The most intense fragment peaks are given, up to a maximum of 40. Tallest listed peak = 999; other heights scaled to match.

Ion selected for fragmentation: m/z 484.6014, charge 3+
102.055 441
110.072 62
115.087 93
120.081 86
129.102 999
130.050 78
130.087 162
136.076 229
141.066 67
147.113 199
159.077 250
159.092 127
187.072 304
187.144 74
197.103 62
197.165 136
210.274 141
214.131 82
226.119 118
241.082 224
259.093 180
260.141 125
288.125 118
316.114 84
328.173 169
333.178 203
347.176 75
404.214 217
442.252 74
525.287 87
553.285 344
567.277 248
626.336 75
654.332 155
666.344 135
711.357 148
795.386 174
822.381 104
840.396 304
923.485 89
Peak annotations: y1 at 147.113 | y3 at 333.178 | y4 at 404.214 | y5 at 567.277 | y6 at 666.344 | y7 at 795.386 | y8 at 923.485 | y1-H2O at 129.102 | y1-NH3 at 130.087 | imm. E at 102.055 | imm. Y at 136.076 | imm. W at 159.092
Candidate: KITWKEVYAGEK (prob. 99%)
Modifications: none
Formula: C68H106N16O19
Calculated mass: 1450.7820 Da
Share of listed intensity explained: 46%
Protein: Isocitrate dehydrogenase [NADP] (icd, P39126)
Precursor neutral mass: 1450.782 Da
Order not fixed by the main ion series: K1-W4, G10-E11

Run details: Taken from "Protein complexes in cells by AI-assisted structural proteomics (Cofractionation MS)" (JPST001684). Taxon: Bacillus subtilis subsp. subtilis str. 168. Sample conditions: strain: 168. enzyme=trypsin. MS/MS acquired on Q Exactive.